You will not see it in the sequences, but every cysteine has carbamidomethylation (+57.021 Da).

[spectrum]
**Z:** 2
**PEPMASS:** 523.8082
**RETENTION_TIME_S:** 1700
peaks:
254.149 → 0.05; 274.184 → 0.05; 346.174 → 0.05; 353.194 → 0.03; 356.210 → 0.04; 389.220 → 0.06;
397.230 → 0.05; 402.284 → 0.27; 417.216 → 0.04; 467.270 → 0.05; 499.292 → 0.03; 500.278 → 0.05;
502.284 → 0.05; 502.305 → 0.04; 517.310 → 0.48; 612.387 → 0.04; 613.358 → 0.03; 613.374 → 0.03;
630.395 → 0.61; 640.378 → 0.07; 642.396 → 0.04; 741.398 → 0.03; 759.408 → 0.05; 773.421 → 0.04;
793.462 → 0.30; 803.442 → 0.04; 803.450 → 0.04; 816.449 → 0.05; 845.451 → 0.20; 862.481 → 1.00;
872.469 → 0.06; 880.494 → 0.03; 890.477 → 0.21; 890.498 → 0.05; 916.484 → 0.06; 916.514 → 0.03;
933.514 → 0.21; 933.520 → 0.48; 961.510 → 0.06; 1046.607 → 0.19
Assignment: LAS(-h2o)YLDKVR
Probability correct: 90%
Modifications: dehydration on S3
Molecular formula: C48H79N13O13
Mass error: +9.4 ppm
Explained intensity: 73%
Bond coverage: 7 of 8
Precursor neutral mass: 1045.602 Da
Residues whose order the peaks leave open: V8-R9
Fragment ions: 254.15 -> b3, 274.18 -> y2, 346.17 -> S(-h2o)YL internal, 389.22 -> a4, 397.23 -> y6^2+, 402.28 -> y3, 417.22 -> b4, 467.27 -> y8^2+, 499.29 -> y4-H2O, 500.28 -> y4-NH3, 517.31 -> y4, 612.39 -> y5-H2O, 613.37 -> y5-NH3, 630.40 -> y5, 773.42 -> b7, 793.46 -> y6, 845.45 -> y7-NH3, 862.48 -> y7, 916.48 -> y8-NH3, 933.51 -> y8, 1046.61 -> prec

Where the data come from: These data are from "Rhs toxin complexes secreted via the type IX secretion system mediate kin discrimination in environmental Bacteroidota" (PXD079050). Species sampled: Chryseobacterium nematophagum. Conditions of this sample: material: culture supernatant (secreted proteins); time: overnight culture; extract: TCA precipitation. Enzyme: trypsin. MS instrument: timsTOF HT.